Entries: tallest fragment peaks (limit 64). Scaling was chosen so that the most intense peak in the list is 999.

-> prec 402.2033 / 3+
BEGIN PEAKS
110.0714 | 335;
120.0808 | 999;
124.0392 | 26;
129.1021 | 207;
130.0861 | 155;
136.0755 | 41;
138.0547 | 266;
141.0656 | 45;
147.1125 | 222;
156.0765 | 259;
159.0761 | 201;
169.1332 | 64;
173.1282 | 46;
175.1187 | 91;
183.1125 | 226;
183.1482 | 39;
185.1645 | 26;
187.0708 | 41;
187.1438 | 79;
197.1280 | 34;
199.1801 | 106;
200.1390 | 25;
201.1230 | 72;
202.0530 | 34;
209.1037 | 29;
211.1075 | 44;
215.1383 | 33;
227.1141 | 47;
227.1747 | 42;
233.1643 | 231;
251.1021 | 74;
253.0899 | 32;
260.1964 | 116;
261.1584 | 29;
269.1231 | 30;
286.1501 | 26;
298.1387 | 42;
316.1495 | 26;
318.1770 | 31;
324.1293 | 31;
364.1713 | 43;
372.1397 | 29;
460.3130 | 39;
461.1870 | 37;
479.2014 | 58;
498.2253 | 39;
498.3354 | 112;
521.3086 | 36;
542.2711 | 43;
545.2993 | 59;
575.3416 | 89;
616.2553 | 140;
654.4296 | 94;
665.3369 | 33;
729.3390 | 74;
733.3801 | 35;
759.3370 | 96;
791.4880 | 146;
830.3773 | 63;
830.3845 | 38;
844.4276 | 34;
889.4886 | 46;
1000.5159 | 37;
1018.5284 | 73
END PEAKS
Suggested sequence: DAERPDFNIK [0.99]
Mods: none
Chemical formula: C52H81N15O18
Mass error: -0.3 ppm
Intensity explained: 37%
Cleavages seen: 6 of 9
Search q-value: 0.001
Measured neutral mass: 1203.588 Da
Order taken from the database: D1-A2, P5-D6, F7-N8
Fragment annotation:
BEGIN PEAKS
110.0714 | 335 n/a;
120.0808 | 999 imm. F;
124.0392 | 26 n/a;
129.1021 | 207 y1-H2O;
130.0861 | 155 y1-NH3;
136.0755 | 41 n/a;
138.0547 | 266 n/a;
141.0656 | 45 n/a;
147.1125 | 222 y1;
156.0765 | 259 n/a;
159.0761 | 201 a2;
169.1332 | 64 n/a;
173.1282 | 46 n/a;
175.1187 | 91 n/a;
183.1125 | 226 n/a;
183.1482 | 39 n/a;
185.1645 | 26 n/a;
187.0708 | 41 b2;
187.1438 | 79 n/a;
197.1280 | 34 n/a;
199.1801 | 106 n/a;
200.1390 | 25 n/a;
201.1230 | 72 n/a;
202.0530 | 34 n/a;
209.1037 | 29 n/a;
211.1075 | 44 n/a;
215.1383 | 33 n/a;
227.1141 | 47 n/a;
227.1747 | 42 n/a;
233.1643 | 231 n/a;
251.1021 | 74 n/a;
253.0899 | 32 n/a;
260.1964 | 116 y2;
261.1584 | 29 y4^2;
269.1231 | 30 n/a;
286.1501 | 26 n/a;
298.1387 | 42 n/a;
316.1495 | 26 n/a;
318.1770 | 31 n/a;
324.1293 | 31 n/a;
364.1713 | 43 n/a;
372.1397 | 29 n/a;
460.3130 | 39 n/a;
461.1870 | 37 n/a;
479.2014 | 58 n/a;
498.2253 | 39 n/a;
498.3354 | 112 n/a;
521.3086 | 36 y4;
542.2711 | 43 n/a;
545.2993 | 59 n/a;
575.3416 | 89 n/a;
616.2553 | 140 n/a;
654.4296 | 94 n/a;
665.3369 | 33 n/a;
729.3390 | 74 n/a;
733.3801 | 35 y6;
759.3370 | 96 n/a;
791.4880 | 146 n/a;
830.3773 | 63 n/a;
830.3845 | 38 n/a;
844.4276 | 34 n/a;
889.4886 | 46 y7;
1000.5159 | 37 y8-H2O;
1018.5284 | 73 y8
END PEAKS

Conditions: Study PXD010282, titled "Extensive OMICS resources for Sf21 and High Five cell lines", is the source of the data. The study covers Spodoptera frugiperda and Trichoplusia ni. The sample: strain: Sf21; material: cells; extract: tryptic peptides, high pH reversed-phase prefractionated; method: MaxQuant Andromeda peak list, HCD FTMS. Enzyme: trypsin. These are deconvoluted peaks, so an ion of higher charge, the precursor included, can appear at its 1+ m/z.